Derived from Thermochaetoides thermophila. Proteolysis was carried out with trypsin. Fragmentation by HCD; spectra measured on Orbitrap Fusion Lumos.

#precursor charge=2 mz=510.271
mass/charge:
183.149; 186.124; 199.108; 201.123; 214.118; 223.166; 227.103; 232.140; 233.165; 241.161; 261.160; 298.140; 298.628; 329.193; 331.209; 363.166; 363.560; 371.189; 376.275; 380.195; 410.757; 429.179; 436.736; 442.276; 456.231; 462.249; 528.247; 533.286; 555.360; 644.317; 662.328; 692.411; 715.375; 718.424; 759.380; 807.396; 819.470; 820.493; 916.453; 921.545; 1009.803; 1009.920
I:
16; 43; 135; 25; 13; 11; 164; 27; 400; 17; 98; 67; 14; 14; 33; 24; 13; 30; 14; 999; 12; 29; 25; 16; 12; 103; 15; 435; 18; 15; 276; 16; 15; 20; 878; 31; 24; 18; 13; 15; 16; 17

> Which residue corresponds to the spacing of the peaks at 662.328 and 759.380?
A gap of 97.052 fits proline (P), residue mass 97.053.

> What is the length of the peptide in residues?
Residue count: 9.

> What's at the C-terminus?
It is arginine (R).

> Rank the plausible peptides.
1. FLPEAMVGR (confident, 99%)

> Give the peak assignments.
| m/z | ion |
|---|---|
| 232.140 | y2 +GR |
| 331.209 | y3 +V |
| 462.249 | y4 +M |
| 533.286 | y5 +A |
| 662.328 | y6 +E |
| 759.380 | y7 +P |
| 380.195 | y7²⁺ |
| 436.736 | y8²⁺ +L |
| 261.160 | b2 +FL |
| 644.317 | y6-H2O |
| 371.189 | y7-H2O²⁺ |
| 233.165 | a2 |
| 199.108 | internal-PE-CO |
| 227.103 | internal-PE |
| 298.140 | internal-PEA |
| 429.179 | internal-PEAM |
| 528.247 | internal-PEAMV |

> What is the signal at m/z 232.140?
Identity of m/z 232.140: y2 - the last 2 residues (GR), charge 1+.